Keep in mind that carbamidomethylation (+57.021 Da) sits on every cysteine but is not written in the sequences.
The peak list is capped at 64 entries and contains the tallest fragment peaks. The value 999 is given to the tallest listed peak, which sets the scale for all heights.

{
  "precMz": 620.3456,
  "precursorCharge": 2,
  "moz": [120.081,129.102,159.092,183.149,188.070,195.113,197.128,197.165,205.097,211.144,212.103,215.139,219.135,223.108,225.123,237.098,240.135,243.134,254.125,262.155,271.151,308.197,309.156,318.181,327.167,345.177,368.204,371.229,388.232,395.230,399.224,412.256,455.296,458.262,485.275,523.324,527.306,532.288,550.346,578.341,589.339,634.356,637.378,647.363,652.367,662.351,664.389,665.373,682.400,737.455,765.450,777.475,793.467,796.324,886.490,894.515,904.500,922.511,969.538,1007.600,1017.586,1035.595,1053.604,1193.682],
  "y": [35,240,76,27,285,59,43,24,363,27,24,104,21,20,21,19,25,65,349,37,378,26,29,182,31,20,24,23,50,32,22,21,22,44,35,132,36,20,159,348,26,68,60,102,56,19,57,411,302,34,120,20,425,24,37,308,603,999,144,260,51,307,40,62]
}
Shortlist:
  NRPPLSKELW, 0.99
Modifications: none
Chemical formula: C57H90N16O15
Monoisotopic mass: 1238.6772 Da
Share of listed intensity explained: 79%
Cleavages seen: 7 of 9
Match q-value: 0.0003
Neutral mass: 1238.677 Da
Order not fixed by the main ion series: N1-R2, P4-L5
Peaks accounted for: 205.10: y1, 318.18: y2, 662.35: y5, 969.54: y8, 485.28: y8(2+), 271.15: b2, 368.20: b3, 578.34: b5, 665.37: b6, 793.47: b7, 922.51: b8, 1035.60: b9, 254.13: b2-NH3, 647.36: b6-H2O, 388.23: b7-H2O(2+), 904.50: b8-H2O, 1017.59: b9-H2O, 550.35: a5, 637.38: a6, 894.52: a8, 1007.60: a9, 183.15: internal PL-CO, 195.11: internal PP, 211.14: internal PL, 215.14: internal EL-CO, 225.12: internal EL-H2O, 243.13: internal EL, 308.20: internal PPL, 327.17: internal SKE-H2O, 345.18: internal SKE, 371.23: internal KEL, 395.23: internal PPLS, 458.26: internal LSKE, 523.32: internal PPLSK, 652.37: internal PPLSKE, 159.09: Imm-W

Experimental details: The biological material was derived from Caenorhabditis elegans. The sample: strain: syp-4::ha(ie29); gfp::cosa-1(meIs8); genotype: HA-tagged SYP-4, GFP-tagged COSA-1; material: meiotic nuclei from germline; time: young adult (48 hours after L1); medium: peptone-enriched nematode growth medium with E. coli OP50; treatment: bait: anti-HA antibody (SYP-4::HA); extract: anti-HA immunoprecipitation, in-gel digestion. The peptides result from digestion with chymotrypsin.